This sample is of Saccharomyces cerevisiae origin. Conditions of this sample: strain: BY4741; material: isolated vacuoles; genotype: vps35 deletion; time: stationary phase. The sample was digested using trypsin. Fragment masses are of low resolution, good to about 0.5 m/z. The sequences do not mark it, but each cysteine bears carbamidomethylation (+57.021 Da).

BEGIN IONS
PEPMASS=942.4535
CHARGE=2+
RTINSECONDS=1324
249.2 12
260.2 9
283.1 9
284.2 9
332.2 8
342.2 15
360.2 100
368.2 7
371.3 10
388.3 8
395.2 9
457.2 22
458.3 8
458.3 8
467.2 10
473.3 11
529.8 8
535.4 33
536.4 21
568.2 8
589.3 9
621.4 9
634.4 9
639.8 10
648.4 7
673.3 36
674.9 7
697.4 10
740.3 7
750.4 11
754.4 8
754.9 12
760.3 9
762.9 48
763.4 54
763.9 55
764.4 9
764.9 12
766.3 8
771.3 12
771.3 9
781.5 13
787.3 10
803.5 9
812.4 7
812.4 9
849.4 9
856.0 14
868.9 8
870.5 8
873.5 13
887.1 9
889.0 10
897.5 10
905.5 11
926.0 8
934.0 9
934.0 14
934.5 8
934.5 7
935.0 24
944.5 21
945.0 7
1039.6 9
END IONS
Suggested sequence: SSGQPSESIDDFVFQIK
Confidence in the match: high
PTMs: none; Monoisotopic mass: 1882.8949 Da; Precursor mass error: -1.3 ppm; Intensity explained: 37%; Backbone bonds with an ion: 10 of 16; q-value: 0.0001; Protein's organism: Saccharomyces cerevisiae; Stretches of unproven order: S1-Q4, S6-E7, I16-K17
Fragment annotation:
- 360.2: b4
- 762.9: y13(2+)
- 673.3: b7
- 535.4: y4
- 457.2: b5
- 342.2: b4-H2O
- 781.5: y6
- 873.5: b9
- 371.3: y3-NH3
- 634.4: y5
- 760.3: b8
- 260.2: y2
- 388.3: y3
- 332.2: a4
- 458.3: b5 isotope